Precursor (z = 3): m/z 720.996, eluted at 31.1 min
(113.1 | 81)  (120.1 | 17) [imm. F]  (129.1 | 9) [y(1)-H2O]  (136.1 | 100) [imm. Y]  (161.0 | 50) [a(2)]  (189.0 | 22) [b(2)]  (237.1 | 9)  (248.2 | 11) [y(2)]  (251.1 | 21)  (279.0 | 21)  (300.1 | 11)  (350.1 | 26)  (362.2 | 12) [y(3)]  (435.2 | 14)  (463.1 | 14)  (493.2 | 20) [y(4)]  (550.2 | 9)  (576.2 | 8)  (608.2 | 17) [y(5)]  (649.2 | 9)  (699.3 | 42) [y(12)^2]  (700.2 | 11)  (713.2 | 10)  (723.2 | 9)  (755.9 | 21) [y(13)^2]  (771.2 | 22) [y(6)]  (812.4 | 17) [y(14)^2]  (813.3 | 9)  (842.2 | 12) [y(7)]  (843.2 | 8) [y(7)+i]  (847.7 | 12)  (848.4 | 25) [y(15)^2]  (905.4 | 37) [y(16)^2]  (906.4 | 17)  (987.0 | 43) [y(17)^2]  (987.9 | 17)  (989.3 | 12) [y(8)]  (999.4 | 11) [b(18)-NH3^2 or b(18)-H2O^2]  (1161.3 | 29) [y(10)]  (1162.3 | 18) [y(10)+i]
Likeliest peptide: GMYDAIIHVGDFAYDMNTK (0.99)
Elemental formula: C96H141N23O30S2 | Monoisotopic mass: 2159.9656 Da | Share of listed intensity explained: 64% | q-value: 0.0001 | Taxon: Drosophila melanogaster | Residues the ladder does not order: G1-M2, H8-V9, G10-D11, T18-K19

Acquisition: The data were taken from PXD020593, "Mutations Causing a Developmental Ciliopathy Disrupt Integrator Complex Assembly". The study covers Drosophila melanogaster and Homo sapiens. Sample conditions: strain: S2. The digest was prepared with trypsin. Instrument of acquisition: Orbitrap Fusion. Fragment m/z values are accurate only to about 0.5.